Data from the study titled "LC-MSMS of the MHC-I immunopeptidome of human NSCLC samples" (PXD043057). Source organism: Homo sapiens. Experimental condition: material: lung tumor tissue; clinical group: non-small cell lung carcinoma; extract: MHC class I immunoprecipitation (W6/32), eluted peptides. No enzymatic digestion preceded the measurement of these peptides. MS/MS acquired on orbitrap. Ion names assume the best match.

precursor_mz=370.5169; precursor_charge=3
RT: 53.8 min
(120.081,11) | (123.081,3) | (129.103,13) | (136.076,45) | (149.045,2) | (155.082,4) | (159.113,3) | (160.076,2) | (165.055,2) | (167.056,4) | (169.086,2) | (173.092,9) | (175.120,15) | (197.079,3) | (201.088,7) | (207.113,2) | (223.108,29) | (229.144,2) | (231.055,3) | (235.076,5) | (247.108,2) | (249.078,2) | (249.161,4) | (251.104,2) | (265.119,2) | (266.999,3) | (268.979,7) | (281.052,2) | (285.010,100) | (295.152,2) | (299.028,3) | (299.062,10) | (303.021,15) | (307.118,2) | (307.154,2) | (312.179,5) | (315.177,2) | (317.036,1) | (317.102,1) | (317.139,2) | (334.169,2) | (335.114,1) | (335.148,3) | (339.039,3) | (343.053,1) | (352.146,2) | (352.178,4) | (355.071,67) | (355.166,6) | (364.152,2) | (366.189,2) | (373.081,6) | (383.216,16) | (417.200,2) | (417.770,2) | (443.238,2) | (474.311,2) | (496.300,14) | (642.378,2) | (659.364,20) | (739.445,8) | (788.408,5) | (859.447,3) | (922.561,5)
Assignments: {"y1 +R": 175.120, "y2 +H": 312.179, "y3 +A": 383.216, "y4 +L": 496.300, "y5 +Y": 659.364, "y6 +E": 788.408, "y7 +A": 859.447, "b2 +SY": 251.104, "y2-NH3": 295.152, "y3-NH3": 366.189, "a2": 223.108, "internal-YAE": 364.152, "imm(Y)": 136.076}
Candidate peptides:
* SYAEYLAHR [high]
Mods: none; Elemental formula: C50H72N14O15; Precursor mass error: -1.2 ppm; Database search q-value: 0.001; From protein: Nuclear protein AMMECR1 (AMMECR1, Q9Y4X0); Position in protein: 305-313; Taxon: Homo sapiens; Precursor neutral mass: 1108.529 Da; Order taken from the database: S1-Y2